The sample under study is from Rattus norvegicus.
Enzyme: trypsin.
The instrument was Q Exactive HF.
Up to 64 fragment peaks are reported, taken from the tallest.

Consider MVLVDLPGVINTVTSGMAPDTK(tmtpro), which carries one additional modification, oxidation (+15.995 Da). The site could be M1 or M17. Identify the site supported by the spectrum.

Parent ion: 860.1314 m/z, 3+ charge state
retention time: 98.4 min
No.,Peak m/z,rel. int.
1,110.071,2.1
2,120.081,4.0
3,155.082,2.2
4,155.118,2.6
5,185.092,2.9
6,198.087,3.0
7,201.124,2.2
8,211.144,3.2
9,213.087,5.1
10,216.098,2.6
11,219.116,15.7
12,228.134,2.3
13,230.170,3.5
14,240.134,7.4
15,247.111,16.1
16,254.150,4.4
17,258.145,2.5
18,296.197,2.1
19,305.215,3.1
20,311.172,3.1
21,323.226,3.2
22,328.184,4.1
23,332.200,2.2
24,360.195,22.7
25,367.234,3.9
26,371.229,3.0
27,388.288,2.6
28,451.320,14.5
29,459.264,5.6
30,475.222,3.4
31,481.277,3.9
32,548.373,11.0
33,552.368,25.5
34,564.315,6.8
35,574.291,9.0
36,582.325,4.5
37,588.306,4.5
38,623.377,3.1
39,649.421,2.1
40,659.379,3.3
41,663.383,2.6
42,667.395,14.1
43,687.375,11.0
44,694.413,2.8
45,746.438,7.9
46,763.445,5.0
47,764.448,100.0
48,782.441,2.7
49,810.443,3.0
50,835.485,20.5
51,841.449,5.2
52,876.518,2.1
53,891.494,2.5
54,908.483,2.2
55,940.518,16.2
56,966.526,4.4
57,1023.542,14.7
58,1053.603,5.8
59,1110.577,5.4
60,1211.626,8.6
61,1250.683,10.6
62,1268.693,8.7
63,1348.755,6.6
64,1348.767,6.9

Agreement with b2 at 247.111, b3 at 360.195 and b9 at 940.518 is found for M1 but not for M17. The peptide is M(ox)VLVDLPGVINTVTSGMAPDTK(tmtpro); the site is M1.

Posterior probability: 99%
Ions assigned: internal-PG (155.082); internal-PD-CO (185.092); internal-NT-H2O (198.087); internal-TV (201.124); internal-LP (211.144); internal-PD (213.087); internal-NT (216.098); a2 (219.116); internal-IN (228.134); b2 (247.111); internal-PGV (254.150); b3-CH4SO (296.197); cleaved tag (305.215); a3 (332.200); b3 (360.195); internal-LPGV (367.234); y1 (451.320); b4 (459.264); internal-PGVIN (481.277); y2 (552.368); b5 (574.291); internal-PGVINT (582.325); b6-CH4SO (623.377); a6 (659.379); y3 (667.395); b6 (687.375); y4-H2O (746.438); y4 (764.448); y5 (835.485); b8 (841.449); b9-CH4SO (876.518); b9 (940.518); y6 (966.526); y7 (1023.542); b10 (1053.603); y8 (1110.577); y9 (1211.626); b12-H2O (1250.683); b12 (1268.693)